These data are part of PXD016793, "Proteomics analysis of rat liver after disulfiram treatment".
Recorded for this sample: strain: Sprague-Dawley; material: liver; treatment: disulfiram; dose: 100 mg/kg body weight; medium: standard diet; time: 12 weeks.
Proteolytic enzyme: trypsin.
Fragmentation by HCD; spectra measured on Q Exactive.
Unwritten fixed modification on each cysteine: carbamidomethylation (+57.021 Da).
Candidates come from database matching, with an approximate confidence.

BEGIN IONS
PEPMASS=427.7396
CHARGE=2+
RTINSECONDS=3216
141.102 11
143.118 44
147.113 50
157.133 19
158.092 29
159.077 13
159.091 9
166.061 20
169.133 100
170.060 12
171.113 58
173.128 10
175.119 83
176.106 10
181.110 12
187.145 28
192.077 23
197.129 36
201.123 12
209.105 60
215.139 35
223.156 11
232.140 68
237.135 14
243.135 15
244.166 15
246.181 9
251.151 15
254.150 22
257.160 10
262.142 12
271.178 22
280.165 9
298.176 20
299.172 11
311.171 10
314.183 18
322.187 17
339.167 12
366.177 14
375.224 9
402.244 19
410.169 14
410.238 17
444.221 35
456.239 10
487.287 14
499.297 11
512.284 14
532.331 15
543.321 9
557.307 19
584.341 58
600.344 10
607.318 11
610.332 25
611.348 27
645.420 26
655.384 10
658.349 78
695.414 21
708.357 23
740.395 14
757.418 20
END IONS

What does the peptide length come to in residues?
It contains 8 residues.

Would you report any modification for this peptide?
None.

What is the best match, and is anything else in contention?
  PVTLPDGR: 99%

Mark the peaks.
175.119 y1, 232.140 y2, 444.221 y4, 557.307 y5, 658.349 y6, 757.418 y7, 197.129 b2, 298.176 b3, 158.092 y1-NH3, 740.395 y7-NH3, 280.165 b3-H2O, 169.133 a2